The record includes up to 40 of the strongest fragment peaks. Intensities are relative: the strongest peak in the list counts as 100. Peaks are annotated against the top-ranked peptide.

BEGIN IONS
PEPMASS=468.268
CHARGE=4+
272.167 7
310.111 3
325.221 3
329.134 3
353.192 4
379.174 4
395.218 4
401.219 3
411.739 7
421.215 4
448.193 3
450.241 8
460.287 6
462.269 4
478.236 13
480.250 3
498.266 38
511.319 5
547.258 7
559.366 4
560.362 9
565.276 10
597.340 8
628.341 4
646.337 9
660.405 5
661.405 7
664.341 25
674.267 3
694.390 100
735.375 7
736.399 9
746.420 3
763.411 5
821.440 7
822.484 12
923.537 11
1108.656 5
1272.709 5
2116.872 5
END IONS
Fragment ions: {"272.167": "y2", "401.219": "y3", "498.266": "y4", "597.340": "y5", "694.390": "y6", "822.484": "y7", "411.739": "y7++", "923.537": "y8", "462.269": "y8++", "421.215": "b4", "565.276": "b6", "664.341": "b7", "763.411": "b8", "480.250": "y4-H2O", "547.258": "b6-H2O", "646.337": "b7-H2O", "325.221": "internal KPV", "379.174": "internal PHSG"}
Candidate sequences:
1. VSPHSGVVALTKPVPEPR, firm
Modified residues: none | Formula: C84H140N24O24 | Monoisotopic mass: 1869.0472 Da | Matched intensity: 68% | Backbone bonds with an ion: 11 of 17 | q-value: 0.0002 | Protein match: Isoform C of Fibulin-1 (FBLN1, P23142-4) | Observed mass: 1869.043 Da | Residues the ladder does not order: V1-H4, S5-G6, A9-L10, P17-R18

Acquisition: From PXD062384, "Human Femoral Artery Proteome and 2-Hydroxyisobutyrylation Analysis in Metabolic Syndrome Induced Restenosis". The sample was taken from Homo sapiens. Digestion enzyme: trypsin. Acquisition was done on timsTOF Pro. Processing: isotope clusters collapsed and converted to charge 1; other peaks left as measured.